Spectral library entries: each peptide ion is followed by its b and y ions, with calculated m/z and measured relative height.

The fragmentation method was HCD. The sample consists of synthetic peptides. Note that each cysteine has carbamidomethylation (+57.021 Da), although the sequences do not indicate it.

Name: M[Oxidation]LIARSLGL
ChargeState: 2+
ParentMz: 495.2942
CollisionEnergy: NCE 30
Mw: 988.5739
masses: [729.46, 616.38, 261.13, 374.21, 132.10, 189.12, 842.55, 545.34, 801.47, 858.49, 344.69, 688.38, 429.75]
heights: [999, 739, 310, 240, 230, 170, 150, 110, 100, 100, 60, 60, 40]
ann: ["y7", "y6", "b2", "b3", "y1", "y2", "y8", "y5", "b7", "b8", "b6++", "b6", "b8++"]

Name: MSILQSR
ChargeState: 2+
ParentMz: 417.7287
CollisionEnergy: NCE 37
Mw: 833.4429
masses: [703.41, 503.29, 616.38, 390.21, 175.12, 219.08, 262.15, 332.16, 252.15]
heights: [999, 959, 539, 420, 320, 210, 170, 20, 10]
ann: ["y6", "y4", "y5", "y3", "y1", "b2", "y2", "b3", "y4++"]

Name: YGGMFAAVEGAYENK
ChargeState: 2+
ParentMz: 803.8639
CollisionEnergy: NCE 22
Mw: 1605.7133
masses: [980.47, 1051.51, 810.36, 909.43, 681.32, 1198.57, 627.26, 797.37, 698.30, 278.11, 556.22, 926.41, 553.26, 409.15, 261.16, 1054.47, 390.20, 1217.53, 1346.57, 624.30, 147.11, 221.09, 693.82, 1386.64, 599.79, 665.31, 983.43, 1329.61, 1443.66]
heights: [999, 839, 829, 769, 629, 629, 420, 350, 320, 270, 260, 240, 220, 200, 160, 140, 100, 80, 80, 60, 50, 30, 30, 30, 20, 20, 20, 20, 20]
ann: ["y9", "y10", "y7", "y8", "y6", "y11", "b6", "b8", "b7", "b3", "b5", "b9", "y4", "b4", "y2", "b11", "y3", "b12", "b13", "y5", "y1", "b2", "y13++", "y13", "y11++", "y12++", "b10", "y12", "y14"]

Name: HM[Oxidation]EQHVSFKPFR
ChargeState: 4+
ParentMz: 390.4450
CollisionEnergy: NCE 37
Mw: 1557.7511
masses: [419.24, 322.19, 175.12, 210.12, 340.13, 542.20, 547.34, 679.26, 285.10, 781.44, 433.18, 414.14, 694.40, 391.22, 389.67, 880.50, 274.17, 440.76]
heights: [999, 470, 410, 190, 190, 150, 100, 90, 80, 80, 50, 40, 40, 30, 20, 20, 10, 10]
ann: ["y3", "y2", "y1", "y3++", "b5++", "b4", "y4", "b5", "b2", "y6", "b7++", "b3", "y5", "y6++", "b6++", "y7", "y4++", "y7++"]